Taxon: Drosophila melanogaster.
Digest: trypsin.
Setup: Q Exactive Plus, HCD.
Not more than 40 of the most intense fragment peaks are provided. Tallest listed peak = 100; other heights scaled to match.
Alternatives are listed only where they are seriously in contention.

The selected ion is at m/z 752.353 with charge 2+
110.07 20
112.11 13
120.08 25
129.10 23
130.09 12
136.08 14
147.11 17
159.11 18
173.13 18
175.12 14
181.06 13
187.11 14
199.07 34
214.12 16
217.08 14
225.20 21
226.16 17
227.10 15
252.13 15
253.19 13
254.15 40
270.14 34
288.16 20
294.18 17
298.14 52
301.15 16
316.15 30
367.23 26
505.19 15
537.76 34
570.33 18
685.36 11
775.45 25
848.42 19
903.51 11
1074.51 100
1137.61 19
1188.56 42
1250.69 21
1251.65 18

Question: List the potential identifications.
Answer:
1) (+42.01)-SSVNPEYDYLFK [99%]

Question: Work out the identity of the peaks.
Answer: y1+ 147.11, y2+ 294.18, y4+ 570.33, y5+ 685.36, y6+ 848.42, y8+ 1074.51, y8++ 537.76, y9+ 1188.56, b2+ 217.08, b3+ 316.15, y1-H2O+ 129.10, y1-NH3+ 130.09, b2-H2O+ 199.07, b3-H2O+ 298.14, a3+ 288.16, int SV-CO 159.11, int SV 187.11, int VN 214.12, int PE 227.10, int SVN 301.15, int PEYD 505.19, imm. F 120.08, imm. Y 136.08

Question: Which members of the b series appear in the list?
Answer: b2 and b3.